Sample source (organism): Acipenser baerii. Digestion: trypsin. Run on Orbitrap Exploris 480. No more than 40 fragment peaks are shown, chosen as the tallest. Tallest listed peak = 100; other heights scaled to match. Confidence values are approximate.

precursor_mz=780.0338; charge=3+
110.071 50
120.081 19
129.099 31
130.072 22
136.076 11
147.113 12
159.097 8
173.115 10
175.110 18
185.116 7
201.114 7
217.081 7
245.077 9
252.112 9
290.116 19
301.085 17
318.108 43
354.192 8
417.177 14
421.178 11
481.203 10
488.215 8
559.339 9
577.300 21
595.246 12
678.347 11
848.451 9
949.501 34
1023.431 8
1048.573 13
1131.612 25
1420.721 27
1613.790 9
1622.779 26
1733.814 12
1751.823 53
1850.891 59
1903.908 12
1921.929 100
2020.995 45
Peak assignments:
- y17, 1921.929
- y16, 1850.891
- y15, 1751.823
- y18, 2020.995
- b2, 318.108
- y12, 1420.721
- y14, 1622.779
- a2, 290.116
- b3, 417.177
- y15-H2O, 1733.814
- y17-H2O, 1903.908
- internal DE, 245.077
- b4, 488.215
- internal ES, 217.081
Rank 1: DW[Oxidation]VAVESDSSDALKRDELMR (0.40)
Precursor neutral mass: 2337.080 Da